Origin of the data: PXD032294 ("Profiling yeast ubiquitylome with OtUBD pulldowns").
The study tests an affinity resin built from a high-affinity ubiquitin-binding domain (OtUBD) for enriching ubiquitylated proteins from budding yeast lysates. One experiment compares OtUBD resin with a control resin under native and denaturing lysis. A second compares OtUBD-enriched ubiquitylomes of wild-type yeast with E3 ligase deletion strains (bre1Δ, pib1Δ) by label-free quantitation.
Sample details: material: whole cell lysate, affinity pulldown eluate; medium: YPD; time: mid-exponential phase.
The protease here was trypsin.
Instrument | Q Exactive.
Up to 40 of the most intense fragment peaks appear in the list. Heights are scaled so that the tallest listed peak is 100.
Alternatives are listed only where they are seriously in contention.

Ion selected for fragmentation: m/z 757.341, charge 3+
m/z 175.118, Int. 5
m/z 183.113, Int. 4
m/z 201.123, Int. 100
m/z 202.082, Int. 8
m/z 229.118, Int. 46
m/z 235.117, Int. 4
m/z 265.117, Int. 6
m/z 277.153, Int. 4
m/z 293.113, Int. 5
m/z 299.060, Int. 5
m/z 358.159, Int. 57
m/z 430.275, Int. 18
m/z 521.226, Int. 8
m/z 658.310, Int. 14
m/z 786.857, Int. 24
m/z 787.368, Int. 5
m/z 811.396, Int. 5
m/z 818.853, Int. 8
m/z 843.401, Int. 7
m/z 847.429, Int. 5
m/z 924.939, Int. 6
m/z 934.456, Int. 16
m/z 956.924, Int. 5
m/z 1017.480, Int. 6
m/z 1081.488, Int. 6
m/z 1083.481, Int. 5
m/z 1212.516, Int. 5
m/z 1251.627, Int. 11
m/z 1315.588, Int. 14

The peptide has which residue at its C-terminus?
R = arginine.

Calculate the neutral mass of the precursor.
Take the m/z, subtract 1.00728, multiply what remains by 3, and you get 2269.001 Da.

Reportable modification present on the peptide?
Yes: oxidation on M8 and oxidation on M11.

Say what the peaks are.
175.12: y1+
430.28: y4+
847.43: y9+
934.46: y10+
1081.49: y11+
1315.59: y13+
658.31: y13++
818.85: y16++
956.92: y18++
229.12: b2+
358.16: b3+
521.23: b4+
786.86: y16-CH4SO++
201.12: a2+
235.12: PH internal
265.12: EY-CO internal
277.15: YI internal
293.11: EY internal

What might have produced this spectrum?
DLEYISSM[Oxidation]PHM[Oxidation]SGTSGDAAIR
Estimated confidence: 99%

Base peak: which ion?
Identity of m/z 201.123: a2+ - the first 2 residues (DL), charge 1+, minus CO.